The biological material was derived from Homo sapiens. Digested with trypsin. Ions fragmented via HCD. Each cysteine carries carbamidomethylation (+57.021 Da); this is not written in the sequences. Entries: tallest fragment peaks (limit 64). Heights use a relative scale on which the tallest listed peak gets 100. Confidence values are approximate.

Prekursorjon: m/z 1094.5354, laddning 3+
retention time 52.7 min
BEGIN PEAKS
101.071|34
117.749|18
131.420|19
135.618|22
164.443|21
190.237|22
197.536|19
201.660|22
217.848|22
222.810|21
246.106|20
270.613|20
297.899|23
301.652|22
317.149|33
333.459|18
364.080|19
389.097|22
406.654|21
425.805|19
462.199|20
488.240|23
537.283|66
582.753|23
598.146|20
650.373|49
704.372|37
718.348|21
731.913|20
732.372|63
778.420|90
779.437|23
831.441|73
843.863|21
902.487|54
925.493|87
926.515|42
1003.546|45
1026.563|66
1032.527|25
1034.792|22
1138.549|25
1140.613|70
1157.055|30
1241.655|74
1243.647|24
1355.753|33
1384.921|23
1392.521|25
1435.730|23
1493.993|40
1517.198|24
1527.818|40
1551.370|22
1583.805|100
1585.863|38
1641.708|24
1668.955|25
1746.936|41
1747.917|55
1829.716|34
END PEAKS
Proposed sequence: TKEEMIVATSQTSQYGGDLTNTFGAIQYAR isolated at M+1 0.90
Modified residues: none
Elemental formula: C141H222N38O50S
Calculated monoisotopic mass: 3279.5718 Da
Cleavages seen: 12 of 29
Species: Homo sapiens
Order not fixed by the main ion series: T1-E4, M5-I6, T9-Y15, G16-L19, G24-A25, Q27-R30
Fragment assignments: int. TSQ 317.149; b4 488.240; y4 537.283; y5 650.373; y6-17 704.372; b6 732.372; y7 778.420; b7 831.441; b8 902.487; y8 925.493; y9 1026.563; y10 1140.613; y11 1241.655; y15 1583.805